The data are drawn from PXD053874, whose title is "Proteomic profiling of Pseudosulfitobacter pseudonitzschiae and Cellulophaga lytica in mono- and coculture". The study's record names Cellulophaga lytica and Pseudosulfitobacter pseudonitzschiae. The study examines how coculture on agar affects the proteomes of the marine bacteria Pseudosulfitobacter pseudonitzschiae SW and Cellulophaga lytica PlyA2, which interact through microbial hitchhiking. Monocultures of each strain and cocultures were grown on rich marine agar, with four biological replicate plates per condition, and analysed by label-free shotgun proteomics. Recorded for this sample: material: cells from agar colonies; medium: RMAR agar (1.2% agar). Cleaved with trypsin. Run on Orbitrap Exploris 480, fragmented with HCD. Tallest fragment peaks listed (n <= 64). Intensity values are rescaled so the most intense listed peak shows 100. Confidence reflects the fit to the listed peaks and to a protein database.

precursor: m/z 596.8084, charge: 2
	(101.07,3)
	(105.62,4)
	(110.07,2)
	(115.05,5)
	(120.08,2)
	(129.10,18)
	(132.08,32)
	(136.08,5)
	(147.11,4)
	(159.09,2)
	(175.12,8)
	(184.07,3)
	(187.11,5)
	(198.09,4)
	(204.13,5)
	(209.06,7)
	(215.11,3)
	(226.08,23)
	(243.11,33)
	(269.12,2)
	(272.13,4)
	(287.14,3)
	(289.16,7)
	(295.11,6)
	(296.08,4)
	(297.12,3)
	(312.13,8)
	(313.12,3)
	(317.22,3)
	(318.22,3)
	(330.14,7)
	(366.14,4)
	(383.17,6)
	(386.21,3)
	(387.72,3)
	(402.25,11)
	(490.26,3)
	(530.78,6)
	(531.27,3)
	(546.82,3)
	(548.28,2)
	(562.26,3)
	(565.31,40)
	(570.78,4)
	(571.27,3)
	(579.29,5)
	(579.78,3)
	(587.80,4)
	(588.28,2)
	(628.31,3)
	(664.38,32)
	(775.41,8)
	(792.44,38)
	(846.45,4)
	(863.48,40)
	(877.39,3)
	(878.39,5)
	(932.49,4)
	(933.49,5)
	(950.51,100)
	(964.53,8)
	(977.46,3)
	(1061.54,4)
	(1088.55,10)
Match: NQSAQVYLNR, confident, 99%
Modified residues: none
Monoisotopic mass: 1191.5996 Da
Mass error: +2.2 ppm
Intensity explained: 69%
Bond coverage: 8 of 9
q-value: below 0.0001
Source protein: Outer membrane insertion C-terminal signal (Celly_1643, F0RAC3)
Taxon: Cellulophaga lytica
Observed mass: 1191.602 Da
Residues whose order the peaks leave open: N1-Q2
Marked peaks: y8 = 950.51, y7 = 863.48, y4 = 565.31, y6 = 792.44, b2 = 243.11, y5 = 664.38, b2-NH3 = 226.08, y3 = 402.25, b3-H2O = 312.13, y1 = 175.12, y6-NH3 = 775.41, b3 = 330.14, y2 = 289.16, y9-H2O^2+ = 530.78, b4-H2O = 383.17, immonium Y = 136.08, y9-NH3 = 1061.54, p-H2O^2+ = 587.80, y7-NH3 = 846.45, y8-H2O = 932.49, y2-NH3 = 272.13, b3-NH3 = 313.12, immonium Q = 101.07, b6 = 628.31, y9-NH3^2+ = 531.27, internal-QSA = 287.14, y4-NH3 = 548.28, internal-QSA-H2O = 269.12